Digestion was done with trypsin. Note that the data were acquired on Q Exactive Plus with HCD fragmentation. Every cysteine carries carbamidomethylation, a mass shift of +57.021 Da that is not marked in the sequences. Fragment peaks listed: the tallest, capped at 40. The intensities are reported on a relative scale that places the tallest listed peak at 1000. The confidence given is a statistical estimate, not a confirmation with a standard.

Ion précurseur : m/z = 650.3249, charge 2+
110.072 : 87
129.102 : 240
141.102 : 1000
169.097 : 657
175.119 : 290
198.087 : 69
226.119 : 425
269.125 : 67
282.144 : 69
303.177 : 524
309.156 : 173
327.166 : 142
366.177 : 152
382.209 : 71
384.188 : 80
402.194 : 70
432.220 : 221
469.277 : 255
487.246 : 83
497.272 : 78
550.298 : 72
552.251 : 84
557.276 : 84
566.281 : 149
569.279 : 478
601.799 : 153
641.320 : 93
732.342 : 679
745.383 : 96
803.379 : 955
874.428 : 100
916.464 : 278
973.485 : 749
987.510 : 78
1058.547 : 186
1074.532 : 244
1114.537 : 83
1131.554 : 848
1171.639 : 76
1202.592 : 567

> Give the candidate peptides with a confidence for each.
PAGTGLAYHEQR
Estimated probability: 99%
Alternatives: none

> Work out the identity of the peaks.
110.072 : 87 immonium H
129.102 : 240 unknown
141.102 : 1000 a2
169.097 : 657 b2
175.119 : 290 y1
198.087 : 69 unknown
226.119 : 425 b3
269.125 : 67 unknown
282.144 : 69 unknown
303.177 : 524 y2
309.156 : 173 b4-H2O
327.166 : 142 b4
366.177 : 152 b5-H2O
382.209 : 71 unknown
384.188 : 80 b5
402.194 : 70 y6(2+)
432.220 : 221 y3
469.277 : 255 a6
487.246 : 83 y8(2+)
497.272 : 78 b6
550.298 : 72 b7-H2O
552.251 : 84 y4-NH3
557.276 : 84 y10-H2O(2+)
566.281 : 149 y10(2+)
569.279 : 478 y4
601.799 : 153 y11(2+)
641.320 : 93 precursor-H2O(2+)
732.342 : 679 y5
745.383 : 96 unknown
803.379 : 955 y6
874.428 : 100 unknown
916.464 : 278 y7
973.485 : 749 y8
987.510 : 78 unknown
1058.547 : 186 unknown
1074.532 : 244 y9
1114.537 : 83 y10-NH3
1131.554 : 848 y10
1171.639 : 76 unknown
1202.592 : 567 y11